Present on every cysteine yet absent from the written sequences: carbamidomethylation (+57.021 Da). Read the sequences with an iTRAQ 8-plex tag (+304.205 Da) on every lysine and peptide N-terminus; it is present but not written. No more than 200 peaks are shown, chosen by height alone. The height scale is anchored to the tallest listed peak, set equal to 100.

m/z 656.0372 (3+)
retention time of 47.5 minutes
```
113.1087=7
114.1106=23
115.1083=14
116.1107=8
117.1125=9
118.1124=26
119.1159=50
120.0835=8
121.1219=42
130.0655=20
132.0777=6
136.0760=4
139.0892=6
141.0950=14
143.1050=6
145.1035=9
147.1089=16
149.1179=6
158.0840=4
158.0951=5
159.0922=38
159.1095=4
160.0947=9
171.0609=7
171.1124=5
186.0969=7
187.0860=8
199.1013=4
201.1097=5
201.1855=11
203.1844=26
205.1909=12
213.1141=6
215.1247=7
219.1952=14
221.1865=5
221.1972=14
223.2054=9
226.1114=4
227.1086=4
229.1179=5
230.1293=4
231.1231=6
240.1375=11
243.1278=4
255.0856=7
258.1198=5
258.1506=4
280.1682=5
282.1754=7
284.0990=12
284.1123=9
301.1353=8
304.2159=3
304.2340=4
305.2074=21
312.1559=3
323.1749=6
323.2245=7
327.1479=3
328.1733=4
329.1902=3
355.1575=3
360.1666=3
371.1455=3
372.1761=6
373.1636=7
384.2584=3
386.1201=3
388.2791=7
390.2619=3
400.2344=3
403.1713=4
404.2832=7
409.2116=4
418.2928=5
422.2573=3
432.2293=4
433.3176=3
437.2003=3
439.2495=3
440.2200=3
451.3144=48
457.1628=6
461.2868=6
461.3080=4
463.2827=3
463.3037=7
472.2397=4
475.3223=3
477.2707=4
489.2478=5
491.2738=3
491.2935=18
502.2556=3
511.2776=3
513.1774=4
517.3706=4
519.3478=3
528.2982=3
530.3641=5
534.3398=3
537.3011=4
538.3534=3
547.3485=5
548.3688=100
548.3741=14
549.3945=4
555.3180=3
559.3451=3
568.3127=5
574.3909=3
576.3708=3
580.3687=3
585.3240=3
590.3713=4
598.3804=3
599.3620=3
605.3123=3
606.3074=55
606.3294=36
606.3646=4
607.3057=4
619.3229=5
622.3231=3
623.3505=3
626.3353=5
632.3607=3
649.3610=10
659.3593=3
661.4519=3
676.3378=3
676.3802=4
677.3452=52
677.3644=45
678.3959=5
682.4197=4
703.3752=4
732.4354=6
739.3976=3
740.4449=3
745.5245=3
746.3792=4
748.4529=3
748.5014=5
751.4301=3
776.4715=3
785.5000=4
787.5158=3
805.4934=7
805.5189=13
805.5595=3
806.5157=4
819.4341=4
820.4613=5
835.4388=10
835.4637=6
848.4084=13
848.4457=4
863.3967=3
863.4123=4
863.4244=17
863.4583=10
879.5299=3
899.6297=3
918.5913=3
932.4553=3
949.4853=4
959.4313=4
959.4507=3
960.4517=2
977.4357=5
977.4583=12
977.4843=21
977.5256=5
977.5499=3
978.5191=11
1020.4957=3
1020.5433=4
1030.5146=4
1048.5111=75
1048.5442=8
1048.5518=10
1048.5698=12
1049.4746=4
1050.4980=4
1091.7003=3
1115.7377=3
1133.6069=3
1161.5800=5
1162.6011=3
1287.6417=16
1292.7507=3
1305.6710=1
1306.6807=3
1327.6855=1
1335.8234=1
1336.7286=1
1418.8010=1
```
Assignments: 451.3144 y1+, 548.3688 y2+, 661.4519 y3+, 748.5014 y4+, 805.5189 y5+, 918.5913 y6+, 491.2935 b1+, 606.3294 b2+, 677.3644 b3+, 863.4244 b4+, 977.4843 b5+, 1048.5111 b6+, 1161.5800 b7+, 1305.6710 b9+, 530.3641 y2-H2O+, 787.5158 y5-H2O+, 659.3593 b3-H2O+, 1030.5146 b6-H2O+, 1287.6417 b9-H2O+, 463.3037 a1+, 649.3610 a3+, 835.4388 a4+, 949.4853 a5+, 1133.6069 a7+, 159.0922 imm. W, 113.1087 reporter ion, 114.1106 reporter ion, 115.1083 reporter ion, 116.1107 reporter ion, 117.1125 reporter ion, 118.1124 reporter ion, 119.1159 reporter ion, 121.1219 reporter ion, 160.0947 imm. W isotope, 806.5157 y5+ isotope
Putative peptide: WDAWNALGSLPK
Assignment confidence: confident, 99%
Could also be: -
Mods: only the fixed ones; Calculated monoisotopic mass: 1965.0934 Da; Intensity explained: 42%; Backbone bonds with an ion: 11 of 11; Source protein: Enoyl-CoA delta isomerase 2 (Eci2, Q9WUR2); Protein's organism: Mus musculus; Order not fixed by the main ion series: none

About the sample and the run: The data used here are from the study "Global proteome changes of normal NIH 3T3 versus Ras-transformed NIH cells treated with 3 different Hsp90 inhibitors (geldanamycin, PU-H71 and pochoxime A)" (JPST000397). The sample derives from Mus musculus. Conditions of this sample: material: cultured fibroblast cells; time: 24 h treatment; medium: DMEM with 10% fetal bovine serum; mixed in run: normal NIH-3T3 and Ras-transformed NIH-3T3 cells treated with vehicle (DMSO), geldanamycin, PU-H71 or pochoxime A. Proteolytic enzyme: trypsin. The instrument was TripleTOF 5600.